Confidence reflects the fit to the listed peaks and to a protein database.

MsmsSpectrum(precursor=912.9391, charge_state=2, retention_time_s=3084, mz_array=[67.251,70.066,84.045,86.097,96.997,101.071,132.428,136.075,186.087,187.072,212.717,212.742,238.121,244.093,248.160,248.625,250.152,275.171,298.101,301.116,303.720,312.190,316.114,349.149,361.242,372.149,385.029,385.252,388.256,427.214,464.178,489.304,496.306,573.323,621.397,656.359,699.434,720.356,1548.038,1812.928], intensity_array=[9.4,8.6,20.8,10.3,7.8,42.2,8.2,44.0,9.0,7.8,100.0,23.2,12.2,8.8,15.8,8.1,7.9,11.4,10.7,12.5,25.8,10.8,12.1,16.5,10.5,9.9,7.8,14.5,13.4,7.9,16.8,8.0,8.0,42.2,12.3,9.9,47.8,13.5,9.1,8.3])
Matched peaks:
  70.066 P immonium
  84.045 E-H2O immonium
  86.097 L/I immonium
  101.071 Q immonium
  136.075 Y immonium
  248.160 y2
  298.101 internal DAE-H2O
  301.116 internal GQD
  316.114 internal DAE
  349.149 b3
  361.242 y3
  372.149 internal GQDA
  427.214 internal PDLT
  464.178 b4
  573.323 y5
  656.359 y6-CH4SO
  720.356 y6
Shortlist:
#1 YGQDAESAIAVM(+15.99)PDLTK (strong)
Formula: C78H125N19O29S; Theoretical neutral mass: 1823.8611 Da; Precursor mass error: +1.4 ppm; Backbone bonds with an ion: 6 of 16; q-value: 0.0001; Source protein: Exopolysaccharide export protein/domain GumC/Wzc1 (GumC) (R53137_KAKDMLNK_00104, A0ABN9YNG7); Residues: 2628-2644; Order taken from the database: Y1-Q3, A5-V11, P13-D14, T16-K17

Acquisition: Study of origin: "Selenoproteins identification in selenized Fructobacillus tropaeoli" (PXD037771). Origin (species): Fructobacillus tropaeoli. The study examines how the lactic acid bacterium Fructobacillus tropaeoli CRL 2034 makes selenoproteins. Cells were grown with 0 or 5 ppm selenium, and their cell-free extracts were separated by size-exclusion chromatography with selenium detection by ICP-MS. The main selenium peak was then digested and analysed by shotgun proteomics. Cleavage enzyme: trypsin. Note that the data were acquired on Q Exactive HF with HCD fragmentation.